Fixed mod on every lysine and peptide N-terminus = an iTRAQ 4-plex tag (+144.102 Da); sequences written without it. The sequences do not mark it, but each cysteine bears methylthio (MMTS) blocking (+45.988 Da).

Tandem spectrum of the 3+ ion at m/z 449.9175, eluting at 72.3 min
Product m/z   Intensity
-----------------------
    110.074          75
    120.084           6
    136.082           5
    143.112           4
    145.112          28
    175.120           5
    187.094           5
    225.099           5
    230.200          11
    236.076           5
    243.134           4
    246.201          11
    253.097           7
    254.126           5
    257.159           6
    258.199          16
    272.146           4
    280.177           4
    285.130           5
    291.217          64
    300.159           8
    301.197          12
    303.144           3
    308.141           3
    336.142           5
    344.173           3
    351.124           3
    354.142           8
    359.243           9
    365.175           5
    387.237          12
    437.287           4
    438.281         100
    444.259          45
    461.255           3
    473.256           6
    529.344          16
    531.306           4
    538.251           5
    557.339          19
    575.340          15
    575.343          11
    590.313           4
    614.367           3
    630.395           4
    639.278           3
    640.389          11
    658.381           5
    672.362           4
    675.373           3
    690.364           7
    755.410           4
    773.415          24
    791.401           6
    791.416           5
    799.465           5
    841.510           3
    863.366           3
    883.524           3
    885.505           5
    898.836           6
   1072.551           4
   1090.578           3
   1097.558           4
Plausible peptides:
* IEGLTDHFK (0.99)
Modified residues: only the fixed ones
Chemical formula: C56[13C]6H98N14[15N]2O17
Calculated mass: 1346.7438 Da
Precursor mass error: -9.7 ppm
Share of listed intensity explained: 64%
Bond coverage: 8 of 8
Protein: Small ribosomal subunit protein uS15 (rpsO, B5EMD3)
Residues: 36-44
Assignments: imm(H) at 110.07 | imm(F) at 120.08 | a1 at 230.20 | y1 at 291.22 | TDH internal at 354.14 | a2 at 359.24 | b2 at 387.24 | y2 at 438.28 | b3 at 444.26 | a4 at 529.34 | b4 at 557.34 | y3 at 575.34 | a5 at 630.40 | b5-H2O at 640.39 | b5 at 658.38 | y4-H2O at 672.36 | y4 at 690.36 | b6-H2O at 755.41 | b6 at 773.42 | y5 at 791.42 | y8-H2O at 1072.55 | y8 at 1090.58

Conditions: The sample originates from Acidithiobacillus ferrooxidans ATCC 53993. Recorded for this sample: strain: ATCC 53993; material: cells; itraq mix: control (114), adapted to 100 mM CdSO4 (115), 60 min shock in 75 mM CdSO4 (116). The protease here was trypsin. Spectra were acquired on TripleTOF 5600.